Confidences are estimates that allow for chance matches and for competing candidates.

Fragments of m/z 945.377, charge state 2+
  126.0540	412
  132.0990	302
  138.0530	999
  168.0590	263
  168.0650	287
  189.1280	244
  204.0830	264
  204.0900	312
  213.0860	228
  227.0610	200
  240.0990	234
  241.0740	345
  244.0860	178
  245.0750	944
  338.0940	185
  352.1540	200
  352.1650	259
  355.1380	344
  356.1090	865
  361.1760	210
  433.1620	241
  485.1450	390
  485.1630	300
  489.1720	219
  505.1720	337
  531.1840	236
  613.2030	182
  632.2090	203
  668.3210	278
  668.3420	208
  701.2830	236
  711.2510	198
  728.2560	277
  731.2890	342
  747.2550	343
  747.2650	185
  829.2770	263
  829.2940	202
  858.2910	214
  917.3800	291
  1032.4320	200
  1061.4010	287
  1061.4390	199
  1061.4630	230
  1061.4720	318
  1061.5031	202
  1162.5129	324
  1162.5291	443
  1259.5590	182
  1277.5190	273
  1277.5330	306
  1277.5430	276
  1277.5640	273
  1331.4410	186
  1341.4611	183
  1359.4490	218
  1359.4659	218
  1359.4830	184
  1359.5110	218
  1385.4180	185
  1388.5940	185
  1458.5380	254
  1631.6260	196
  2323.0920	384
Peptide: [Gln->pyro-Glu]-QEDEQDTDYDHVADGGL
Match probability: 99%
Formula: C77H108N20O36
Monoisotopic mass: 1888.7235 Da
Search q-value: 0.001
Source protein: Protein tyrosine phosphatase receptor type C-associated protein (PTPRCAP, Q14761)
Location: 107-123
Order taken from the database: Q1-E2, D8-D10, D14-G15
Matched peaks:
  126.0540	412 = unassigned
  132.0990	302 = y1
  138.0530	999 = unassigned
  168.0590	263 = unassigned
  168.0650	287 = unassigned
  189.1280	244 = y2
  204.0830	264 = unassigned
  204.0900	312 = unassigned
  213.0860	228 = a2
  227.0610	200 = unassigned
  240.0990	234 = unassigned
  241.0740	345 = b2
  244.0860	178 = unassigned
  245.0750	944 = unassigned
  338.0940	185 = b3-H2O
  352.1540	200 = unassigned
  352.1650	259 = int. DHV
  355.1380	344 = unassigned
  356.1090	865 = b3
  361.1760	210 = y4
  433.1620	241 = unassigned
  485.1450	390 = b4
  485.1630	300 = unassigned
  489.1720	219 = unassigned
  505.1720	337 = unassigned
  531.1840	236 = int. DYDH
  613.2030	182 = b5
  632.2090	203 = unassigned
  668.3210	278 = unassigned
  668.3420	208 = y7
  701.2830	236 = unassigned
  711.2510	198 = unassigned
  728.2560	277 = b6
  731.2890	342 = unassigned
  747.2550	343 = unassigned
  747.2650	185 = unassigned
  829.2770	263 = b7
  829.2940	202 = unassigned
  858.2910	214 = unassigned
  917.3800	291 = unassigned
  1032.4320	200 = unassigned
  1061.4010	287 = unassigned
  1061.4390	199 = unassigned
  1061.4630	230 = y10
  1061.4720	318 = unassigned
  1061.5031	202 = unassigned
  1162.5129	324 = y11
  1162.5291	443 = unassigned
  1259.5590	182 = y12-H2O
  1277.5190	273 = unassigned
  1277.5330	306 = y12
  1277.5430	276 = unassigned
  1277.5640	273 = unassigned
  1331.4410	186 = unassigned
  1341.4611	183 = b11-H2O
  1359.4490	218 = unassigned
  1359.4659	218 = b11
  1359.4830	184 = unassigned
  1359.5110	218 = unassigned
  1385.4180	185 = unassigned
  1388.5940	185 = y13-NH3
  1458.5380	254 = b12
  1631.6260	196 = y15-H2O
  2323.0920	384 = unassigned

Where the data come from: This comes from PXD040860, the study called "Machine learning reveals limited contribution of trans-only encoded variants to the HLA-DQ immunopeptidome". Species of origin: Homo sapiens. Sample details: run type: fraction series; strain: IHW09060; material: HLA-homozygous B lymphoblastoid cells; medium: RPMI with 15% fetal bovine serum and sodium pyruvate; extract: HLA-DQ-bound peptides (SPVL3 antibody affinity eluate); fraction: RP-HPLC fraction 20. Peptides analyzed as is, no protease digest. Tandem mass spectra were obtained on TripleTOF 5600.